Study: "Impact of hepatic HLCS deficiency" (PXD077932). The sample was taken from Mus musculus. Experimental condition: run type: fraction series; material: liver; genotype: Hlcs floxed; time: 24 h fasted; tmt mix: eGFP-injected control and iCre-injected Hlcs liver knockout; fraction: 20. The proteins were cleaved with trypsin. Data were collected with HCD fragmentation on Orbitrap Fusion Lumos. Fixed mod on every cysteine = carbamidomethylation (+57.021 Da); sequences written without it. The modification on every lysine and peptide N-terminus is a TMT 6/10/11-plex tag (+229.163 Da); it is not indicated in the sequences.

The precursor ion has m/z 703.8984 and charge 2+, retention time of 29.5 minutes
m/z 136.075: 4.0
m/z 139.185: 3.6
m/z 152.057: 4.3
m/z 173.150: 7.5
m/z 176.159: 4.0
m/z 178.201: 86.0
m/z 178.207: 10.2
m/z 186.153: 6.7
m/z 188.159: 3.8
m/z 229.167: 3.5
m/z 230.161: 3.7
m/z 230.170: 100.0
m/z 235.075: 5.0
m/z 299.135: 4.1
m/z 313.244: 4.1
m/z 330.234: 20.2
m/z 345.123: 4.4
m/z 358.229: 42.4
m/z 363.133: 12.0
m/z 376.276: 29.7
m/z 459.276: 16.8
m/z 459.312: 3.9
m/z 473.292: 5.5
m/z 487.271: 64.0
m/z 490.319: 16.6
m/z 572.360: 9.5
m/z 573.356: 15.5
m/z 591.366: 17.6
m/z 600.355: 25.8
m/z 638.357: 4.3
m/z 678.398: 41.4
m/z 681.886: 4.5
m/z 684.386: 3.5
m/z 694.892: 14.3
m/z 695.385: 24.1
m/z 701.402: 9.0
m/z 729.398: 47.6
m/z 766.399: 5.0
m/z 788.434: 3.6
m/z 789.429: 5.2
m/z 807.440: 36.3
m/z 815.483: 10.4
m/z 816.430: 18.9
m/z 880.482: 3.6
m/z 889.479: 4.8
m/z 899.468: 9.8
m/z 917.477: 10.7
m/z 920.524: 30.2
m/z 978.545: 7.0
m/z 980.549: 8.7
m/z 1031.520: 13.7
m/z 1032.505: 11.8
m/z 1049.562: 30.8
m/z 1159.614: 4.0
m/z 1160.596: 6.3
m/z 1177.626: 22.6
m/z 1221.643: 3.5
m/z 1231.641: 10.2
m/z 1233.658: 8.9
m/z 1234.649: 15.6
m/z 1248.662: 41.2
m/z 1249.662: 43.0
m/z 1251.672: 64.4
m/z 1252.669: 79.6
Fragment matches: 376.276: y1 +K; 490.319: y2 +N; 591.366: y3 +T; 678.398: y4 +S; 807.440: y5 +E; 920.524: y6 +I; 1049.562: y7 +E; 358.229: b1 +Q; 487.271: b2 +E; 600.355: b3 +I; 729.398: b4 +E; 816.430: b5 +S; 917.477: b6 +T; 1031.520: b7 +N; 473.292: y2-NH3; 573.356: y3-H2O; 789.429: y5-H2O; 899.468: b6-H2O; 330.234: a1; 459.276: a2; 572.360: a3; 701.402: a4; 788.434: a5; 889.479: a6; 694.892: precursor-H2O++; 695.385: precursor-NH3++; 230.170: tag ion
Ranking:
#1 QEIESTNK 0.99
Modified residues: only the fixed ones; Elemental formula: C54[13C]8H105N13[15N]2O21; Error: +0.3 ppm; Explained intensity: 56%; Neutral mass: 1405.782 Da; Order not shown by the fragments: none